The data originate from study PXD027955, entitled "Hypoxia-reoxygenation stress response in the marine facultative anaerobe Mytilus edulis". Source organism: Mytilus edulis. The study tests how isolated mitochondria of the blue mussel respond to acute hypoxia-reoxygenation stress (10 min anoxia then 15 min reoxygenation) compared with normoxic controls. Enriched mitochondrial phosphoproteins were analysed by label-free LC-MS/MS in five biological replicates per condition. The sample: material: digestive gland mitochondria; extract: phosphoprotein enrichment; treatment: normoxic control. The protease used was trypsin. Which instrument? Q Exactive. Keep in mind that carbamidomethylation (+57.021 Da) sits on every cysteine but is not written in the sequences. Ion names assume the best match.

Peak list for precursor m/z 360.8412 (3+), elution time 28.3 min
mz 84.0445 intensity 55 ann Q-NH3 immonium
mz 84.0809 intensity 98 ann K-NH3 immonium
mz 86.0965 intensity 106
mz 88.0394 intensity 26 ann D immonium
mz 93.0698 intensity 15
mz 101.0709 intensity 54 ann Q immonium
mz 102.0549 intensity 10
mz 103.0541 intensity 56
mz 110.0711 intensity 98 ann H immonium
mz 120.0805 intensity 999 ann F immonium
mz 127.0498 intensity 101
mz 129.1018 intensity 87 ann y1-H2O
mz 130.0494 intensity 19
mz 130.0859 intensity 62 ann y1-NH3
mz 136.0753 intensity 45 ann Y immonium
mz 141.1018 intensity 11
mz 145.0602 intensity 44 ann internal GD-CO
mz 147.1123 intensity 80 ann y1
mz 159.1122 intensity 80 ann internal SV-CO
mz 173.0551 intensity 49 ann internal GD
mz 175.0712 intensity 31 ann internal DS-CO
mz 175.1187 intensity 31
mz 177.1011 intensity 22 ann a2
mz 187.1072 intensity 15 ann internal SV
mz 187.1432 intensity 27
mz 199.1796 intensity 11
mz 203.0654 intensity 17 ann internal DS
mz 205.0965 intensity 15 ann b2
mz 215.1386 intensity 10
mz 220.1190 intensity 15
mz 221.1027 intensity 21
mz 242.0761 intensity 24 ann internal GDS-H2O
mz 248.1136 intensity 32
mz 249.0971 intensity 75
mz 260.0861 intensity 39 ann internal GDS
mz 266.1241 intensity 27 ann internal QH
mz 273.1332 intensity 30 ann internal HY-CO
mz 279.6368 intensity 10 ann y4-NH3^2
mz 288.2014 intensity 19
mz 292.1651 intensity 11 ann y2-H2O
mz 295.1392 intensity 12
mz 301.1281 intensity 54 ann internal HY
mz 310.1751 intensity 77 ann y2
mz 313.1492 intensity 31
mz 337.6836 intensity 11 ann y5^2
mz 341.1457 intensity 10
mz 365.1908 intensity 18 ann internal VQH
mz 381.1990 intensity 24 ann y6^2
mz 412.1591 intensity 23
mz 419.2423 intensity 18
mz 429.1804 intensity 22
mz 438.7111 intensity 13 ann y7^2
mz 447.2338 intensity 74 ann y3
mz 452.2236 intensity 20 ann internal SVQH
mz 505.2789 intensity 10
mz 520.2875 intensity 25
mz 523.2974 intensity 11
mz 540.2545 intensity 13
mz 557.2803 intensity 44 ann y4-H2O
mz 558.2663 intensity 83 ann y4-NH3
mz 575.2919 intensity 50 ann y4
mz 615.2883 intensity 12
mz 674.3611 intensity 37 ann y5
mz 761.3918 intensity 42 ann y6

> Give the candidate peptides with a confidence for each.
FGDSVQHYK - confident

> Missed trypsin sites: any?
No site was missed.

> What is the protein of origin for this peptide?
GRB2 (MEDL_57883, A0A8S3UXG3), residues 107 to 115.

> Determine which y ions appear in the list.
y1, y2, y3, y4, y5, y6 and y7.